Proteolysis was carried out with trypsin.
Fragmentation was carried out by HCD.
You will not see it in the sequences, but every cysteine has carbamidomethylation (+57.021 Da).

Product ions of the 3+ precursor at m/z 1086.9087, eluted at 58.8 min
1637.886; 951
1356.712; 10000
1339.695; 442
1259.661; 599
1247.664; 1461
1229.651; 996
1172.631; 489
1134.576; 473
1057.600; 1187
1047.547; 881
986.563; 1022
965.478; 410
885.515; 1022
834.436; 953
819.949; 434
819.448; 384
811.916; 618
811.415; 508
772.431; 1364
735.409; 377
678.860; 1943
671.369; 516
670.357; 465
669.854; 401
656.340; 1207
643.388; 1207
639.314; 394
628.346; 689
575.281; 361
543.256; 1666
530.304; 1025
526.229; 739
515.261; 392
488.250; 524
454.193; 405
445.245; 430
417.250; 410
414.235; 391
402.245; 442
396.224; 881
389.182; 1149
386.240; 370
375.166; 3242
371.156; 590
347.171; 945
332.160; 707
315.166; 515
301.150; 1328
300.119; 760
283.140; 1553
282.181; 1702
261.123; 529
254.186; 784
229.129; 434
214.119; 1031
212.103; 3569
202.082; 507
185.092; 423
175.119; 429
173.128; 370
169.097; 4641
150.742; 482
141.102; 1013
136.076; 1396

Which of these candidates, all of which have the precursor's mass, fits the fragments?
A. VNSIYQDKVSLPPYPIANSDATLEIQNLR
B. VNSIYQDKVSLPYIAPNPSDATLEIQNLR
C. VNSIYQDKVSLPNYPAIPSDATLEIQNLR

The answer is C, VNSIYQDKVSLPNYPAIPSDATLEIQNLR. Matched b and y ions: 16 for A, 19 for B and 22 for C.

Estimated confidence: near certain
Identified fragments:
175.12  y1+
402.25  y3+
530.30  y4+
643.39  y5+
772.43  y6+
885.52  y7+
986.56  y8+
1057.60  y9+
1172.63  y10+
1259.66  y11+
1356.71  y12+
678.86  y12++
735.41  y13++
1637.89  y15+
819.45  y15++
214.12  b2+
301.15  b3+
414.24  b4+
1047.55  b9+
1134.58  b10+
1247.66  b11+
811.42  b14++
1339.70  y12-NH3+
669.85  y12-H2O++
283.14  b3-H2O+
396.22  b4-H2O+
1229.65  b11-H2O+
386.24  a4+
141.10  internal PA-CO
169.10  internal PA
185.09  internal PS
202.08  internal NS
212.10  internal PN
261.12  internal YP
282.18  internal PAI
300.12  internal PSD
315.17  internal NSI
332.16  internal YPA
371.16  internal PSDA
375.17  internal PNY
445.25  internal YPAI
488.25  internal LPNY
543.26  internal PNYPA
656.34  internal PNYPAI
136.08  imm(Y)
670.36  y12-H2O++ iso1
811.92  b14++ iso1
819.95  y15++ iso1